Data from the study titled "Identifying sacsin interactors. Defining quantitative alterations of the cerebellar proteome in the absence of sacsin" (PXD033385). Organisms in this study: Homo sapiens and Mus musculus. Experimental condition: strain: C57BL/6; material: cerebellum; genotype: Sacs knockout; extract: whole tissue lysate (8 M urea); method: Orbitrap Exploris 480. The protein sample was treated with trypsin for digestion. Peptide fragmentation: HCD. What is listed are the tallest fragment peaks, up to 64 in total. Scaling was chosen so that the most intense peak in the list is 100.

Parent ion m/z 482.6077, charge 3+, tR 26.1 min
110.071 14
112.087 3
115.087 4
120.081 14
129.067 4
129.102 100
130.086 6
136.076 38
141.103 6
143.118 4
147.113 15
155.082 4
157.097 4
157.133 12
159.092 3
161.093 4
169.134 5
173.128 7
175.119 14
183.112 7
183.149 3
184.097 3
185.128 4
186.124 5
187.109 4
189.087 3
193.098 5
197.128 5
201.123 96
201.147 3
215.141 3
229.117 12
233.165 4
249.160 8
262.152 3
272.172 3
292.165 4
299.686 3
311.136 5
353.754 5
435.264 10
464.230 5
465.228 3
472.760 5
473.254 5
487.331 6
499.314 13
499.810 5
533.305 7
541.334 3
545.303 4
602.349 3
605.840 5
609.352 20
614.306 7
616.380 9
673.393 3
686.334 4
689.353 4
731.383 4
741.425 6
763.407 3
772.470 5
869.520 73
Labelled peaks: y1 at 147.113; y4 at 487.331; y5 at 616.380; y7 at 772.470; y8 at 869.520; y8^2 at 435.264; y9^2 at 499.314; y11^2 at 609.352; b2 at 229.117; b7 at 731.383; y1-18 at 129.102; y1-17 at 130.086; y5-18^2 at 299.686; a2 at 201.123; internal PG at 155.082; internal GV at 157.097; internal AI-28 at 157.133; internal AI at 185.128; internal YK at 292.165; Imm-R-17 at 112.087; Imm-Y at 136.076
Possible sequences:
#1 DLGYKPGVEAIRK (confident)
Modified residues: none
Elemental formula: C65H108N18O19
Mass error: -1.8 ppm
Share of listed intensity explained: 67%
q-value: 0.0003
Cleavage: one end was not made by the enzyme